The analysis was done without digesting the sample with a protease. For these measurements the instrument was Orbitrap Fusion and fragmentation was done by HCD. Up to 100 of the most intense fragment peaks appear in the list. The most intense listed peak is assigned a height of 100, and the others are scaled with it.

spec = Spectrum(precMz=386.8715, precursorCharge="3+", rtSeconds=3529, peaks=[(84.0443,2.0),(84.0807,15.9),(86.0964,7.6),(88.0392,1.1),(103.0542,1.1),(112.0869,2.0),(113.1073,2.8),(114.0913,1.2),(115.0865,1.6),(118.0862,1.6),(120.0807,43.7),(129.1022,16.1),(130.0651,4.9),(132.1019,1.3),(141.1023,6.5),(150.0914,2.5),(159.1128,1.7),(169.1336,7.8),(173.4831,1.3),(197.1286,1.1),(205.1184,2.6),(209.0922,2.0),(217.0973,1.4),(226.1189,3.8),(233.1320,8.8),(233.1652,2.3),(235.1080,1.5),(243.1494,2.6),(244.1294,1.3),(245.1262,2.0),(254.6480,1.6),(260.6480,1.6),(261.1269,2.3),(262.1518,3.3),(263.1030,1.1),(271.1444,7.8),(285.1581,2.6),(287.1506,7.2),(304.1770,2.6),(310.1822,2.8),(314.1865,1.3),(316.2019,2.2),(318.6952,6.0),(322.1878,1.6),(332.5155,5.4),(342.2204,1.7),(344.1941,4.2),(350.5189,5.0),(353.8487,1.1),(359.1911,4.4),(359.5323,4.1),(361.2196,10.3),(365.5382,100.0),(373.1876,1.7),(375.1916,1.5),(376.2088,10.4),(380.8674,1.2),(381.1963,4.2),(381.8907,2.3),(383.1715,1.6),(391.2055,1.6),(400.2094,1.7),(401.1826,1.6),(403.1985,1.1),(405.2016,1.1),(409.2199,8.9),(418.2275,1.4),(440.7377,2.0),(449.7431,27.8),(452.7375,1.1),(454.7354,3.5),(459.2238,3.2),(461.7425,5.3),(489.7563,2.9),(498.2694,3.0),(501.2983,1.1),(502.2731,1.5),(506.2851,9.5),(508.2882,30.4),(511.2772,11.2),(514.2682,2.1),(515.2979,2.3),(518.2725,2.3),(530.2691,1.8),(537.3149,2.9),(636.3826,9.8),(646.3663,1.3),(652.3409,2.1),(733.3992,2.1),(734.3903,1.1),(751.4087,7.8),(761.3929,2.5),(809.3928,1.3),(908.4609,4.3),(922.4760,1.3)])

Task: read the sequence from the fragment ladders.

Precursor m/z 386.8715 at 3+ works out to 1157.593 Da neutral mass.

From the C-terminus, the y series, with water plus one proton (19.018) as its origin:
y1 118.0862: +99.0684 = V
y2 205.1184: +87.0322 = S
y3 361.2196: +156.1012 = R
y4 508.2882: +147.0686 = F
y5 636.3826: +128.0944 = K
y6 751.4087: +115.0261 = D
Gap between the last y ion and the whole peptide (MH+): 407.19 = an unassigned stretch

Together the steps give [407.19]DKFRSV, with each open stretch written as its mass.

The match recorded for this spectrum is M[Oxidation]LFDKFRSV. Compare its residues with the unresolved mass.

407.19: M[Oxidation]LF, 407.188 by calculation
Peptide mass: 1157.590 Da (calculated).

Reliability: high, 99%
Fragment annotation: 118.09 -> y1 | 205.12 -> y2 | 361.22 -> y3 | 508.29 -> y4 | 254.65 -> y4(2+) | 636.38 -> y5 | 318.70 -> y5(2+) | 751.41 -> y6 | 376.21 -> y6(2+) | 449.74 -> y7(2+) | 506.29 -> y8(2+) | 261.13 -> b2 | 344.19 -> y3-NH3 | 310.18 -> y5-NH3(2+) | 733.40 -> y6-H2O | 734.39 -> y6-NH3 | 440.74 -> y7-H2O(2+) | 197.13 -> b2-CH4SO | 459.22 -> b4-CH4SO | 233.13 -> a2 | 365.54 -> p-CH4SO(3+) | 380.87 -> p-H2O(3+) | 381.20 -> p-NH3(3+) | 84.08 -> imm(K-NH3) | 86.10 -> imm(L/I) | 88.04 -> imm(D) | 112.09 -> imm(R-NH3) | 120.08 -> imm(F)